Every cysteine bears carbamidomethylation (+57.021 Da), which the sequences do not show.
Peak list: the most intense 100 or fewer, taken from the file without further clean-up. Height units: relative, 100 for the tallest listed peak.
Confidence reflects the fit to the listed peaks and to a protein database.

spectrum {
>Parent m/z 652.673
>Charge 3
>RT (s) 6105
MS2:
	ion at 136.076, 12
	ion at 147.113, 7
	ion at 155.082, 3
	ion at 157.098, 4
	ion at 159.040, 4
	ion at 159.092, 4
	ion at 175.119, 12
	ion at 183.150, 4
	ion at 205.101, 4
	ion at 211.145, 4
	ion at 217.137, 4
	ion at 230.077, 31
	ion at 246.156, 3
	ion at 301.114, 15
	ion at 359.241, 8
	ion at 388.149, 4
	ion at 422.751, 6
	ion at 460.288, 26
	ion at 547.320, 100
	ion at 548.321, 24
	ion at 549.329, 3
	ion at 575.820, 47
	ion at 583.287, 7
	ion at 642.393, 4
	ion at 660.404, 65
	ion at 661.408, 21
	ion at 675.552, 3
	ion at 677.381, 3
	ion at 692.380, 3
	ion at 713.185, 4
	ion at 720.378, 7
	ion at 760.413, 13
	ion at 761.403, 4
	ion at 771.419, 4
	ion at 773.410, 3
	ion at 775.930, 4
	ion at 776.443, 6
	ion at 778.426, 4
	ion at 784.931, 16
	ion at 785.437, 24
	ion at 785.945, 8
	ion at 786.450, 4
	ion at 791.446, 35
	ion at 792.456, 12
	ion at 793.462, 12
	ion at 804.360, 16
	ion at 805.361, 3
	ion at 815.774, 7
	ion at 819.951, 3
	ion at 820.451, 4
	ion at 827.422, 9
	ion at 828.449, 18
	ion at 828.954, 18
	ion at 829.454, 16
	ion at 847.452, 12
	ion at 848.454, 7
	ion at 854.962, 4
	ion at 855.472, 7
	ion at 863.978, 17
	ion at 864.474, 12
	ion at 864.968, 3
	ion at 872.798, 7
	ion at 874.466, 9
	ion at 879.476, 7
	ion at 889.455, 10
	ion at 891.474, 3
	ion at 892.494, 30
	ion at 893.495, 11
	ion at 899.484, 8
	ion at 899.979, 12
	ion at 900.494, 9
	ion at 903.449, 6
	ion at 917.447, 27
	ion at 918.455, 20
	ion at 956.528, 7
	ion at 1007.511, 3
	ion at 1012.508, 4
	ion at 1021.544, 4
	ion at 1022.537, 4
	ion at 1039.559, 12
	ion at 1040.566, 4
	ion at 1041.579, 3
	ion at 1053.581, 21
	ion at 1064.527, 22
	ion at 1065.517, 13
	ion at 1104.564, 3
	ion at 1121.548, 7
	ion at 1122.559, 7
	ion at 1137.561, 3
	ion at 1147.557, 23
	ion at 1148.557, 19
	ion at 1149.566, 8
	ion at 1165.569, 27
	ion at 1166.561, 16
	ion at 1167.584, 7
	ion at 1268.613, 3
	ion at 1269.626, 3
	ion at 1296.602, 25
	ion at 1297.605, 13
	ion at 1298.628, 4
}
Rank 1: (carb)-DAASPRYIFTMLSTLAR [99%]
Intensity explained: 72%; Backbone bonds with an ion: 14 of 16; Observed mass: 1954.997 Da; Order not shown by the fragments: P5-Y7
Marked peaks: 136.076 immonium Y | 159.040 b1 | 175.119 y1 | 230.077 b2 | 246.156 y2 | 301.114 b3 | 359.241 y3 | 388.149 b4 | 460.288 y4 | 547.320 y5 | 548.321 y5+i | 549.329 y5+2i | 583.287 b10^2 | 642.393 y6-H2O | 660.404 y6 | 661.408 y6+i | 677.381 internal-PRYIF | 775.930 y13-H2O^2 | 778.426 internal-PRYIFT | 784.931 y13^2 | 785.437 y13^2+i | 785.945 y13^2+2i | 786.450 y13^2+3i | 791.446 y7 | 792.456 y7+i | 793.462 y7+2i | 804.360 b7 | 805.361 b7+i | 828.449 y14^2 | 828.954 y14^2+i | 829.454 y14^2+2i | 854.962 y15-H2O^2 | 863.978 y15^2 | 864.474 y15^2+i | 864.968 y15^2+2i | 889.455 a8 | 892.494 y8 | 893.495 y8+i | 899.484 y16^2 | 899.979 y16^2+i | 917.447 b8 | 918.455 b8+i | 1021.544 y9-H2O | 1022.537 y9-NH3 | 1039.559 y9 | 1040.566 y9+i | 1064.527 b9 | 1147.557 b10-H2O | 1148.557 b10-H2O+i | 1149.566 b10-H2O+2i | 1165.569 b10 | 1268.613 a11 | 1269.626 a11+i | 1296.602 b11 | 1297.605 b11+i

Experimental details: Biological source: Homo sapiens. Experimental condition: strain: U2OS; treatment: hydroxyurea; time: 24 h; extract: His10-SUMO-2 conjugate purification (denaturing). For digestion, trypsin was used. Fragmentation was done with HCD.